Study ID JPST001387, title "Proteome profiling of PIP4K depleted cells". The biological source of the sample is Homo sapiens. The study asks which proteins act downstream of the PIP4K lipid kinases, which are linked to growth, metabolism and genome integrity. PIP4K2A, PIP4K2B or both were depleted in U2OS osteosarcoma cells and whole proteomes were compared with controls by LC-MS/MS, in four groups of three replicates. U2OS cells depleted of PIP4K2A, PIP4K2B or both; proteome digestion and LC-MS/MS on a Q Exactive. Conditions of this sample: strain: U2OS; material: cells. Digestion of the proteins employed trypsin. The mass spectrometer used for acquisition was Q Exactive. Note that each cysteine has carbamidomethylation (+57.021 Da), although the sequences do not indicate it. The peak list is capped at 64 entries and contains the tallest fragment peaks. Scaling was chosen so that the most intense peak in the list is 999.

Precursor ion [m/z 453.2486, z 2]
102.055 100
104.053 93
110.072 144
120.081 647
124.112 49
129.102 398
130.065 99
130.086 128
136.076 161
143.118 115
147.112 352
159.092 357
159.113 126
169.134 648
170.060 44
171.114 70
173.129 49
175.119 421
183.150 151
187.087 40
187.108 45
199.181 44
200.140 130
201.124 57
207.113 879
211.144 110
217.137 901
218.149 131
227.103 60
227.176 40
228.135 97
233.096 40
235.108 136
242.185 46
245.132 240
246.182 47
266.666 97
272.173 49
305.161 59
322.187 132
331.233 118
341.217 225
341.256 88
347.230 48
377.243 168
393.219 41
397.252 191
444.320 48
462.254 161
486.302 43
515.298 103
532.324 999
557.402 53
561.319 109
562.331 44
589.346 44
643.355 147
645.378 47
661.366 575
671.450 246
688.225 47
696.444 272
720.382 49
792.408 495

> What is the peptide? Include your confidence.
IMEPLFR [near certain]

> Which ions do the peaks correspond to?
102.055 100 immonium E
104.053 93 immonium M
110.072 144 ?
120.081 647 immonium F
124.112 49 ?
129.102 398 ?
130.065 99 ?
130.086 128 ?
136.076 161 ?
143.118 115 ?
147.112 352 ?
159.092 357 ?
159.113 126 ?
169.134 648 ?
170.060 44 ?
171.114 70 ?
173.129 49 ?
175.119 421 y1+
183.150 151 int. PL-CO
187.087 40 ?
187.108 45 ?
199.181 44 ?
200.140 130 ?
201.124 57 ?
207.113 879 ?
211.144 110 int. PL
217.137 901 a2+
218.149 131 ?
227.103 60 int. EP
227.176 40 ?
228.135 97 ?
233.096 40 ?
235.108 136 ?
242.185 46 ?
245.132 240 b2+
246.182 47 ?
266.666 97 y4++
272.173 49 ?
305.161 59 y2-NH3+
322.187 132 y2+
331.233 118 ?
341.217 225 ?
341.256 88 ?
347.230 48 ?
377.243 168 ?
393.219 41 ?
397.252 191 ?
444.320 48 ?
462.254 161 ?
486.302 43 ?
515.298 103 y4-NH3+
532.324 999 y4+
557.402 53 ?
561.319 109 ?
562.331 44 ?
589.346 44 ?
643.355 147 y5-H2O+
645.378 47 ?
661.366 575 y5+
671.450 246 ?
688.225 47 ?
696.444 272 ?
720.382 49 ?
792.408 495 y6+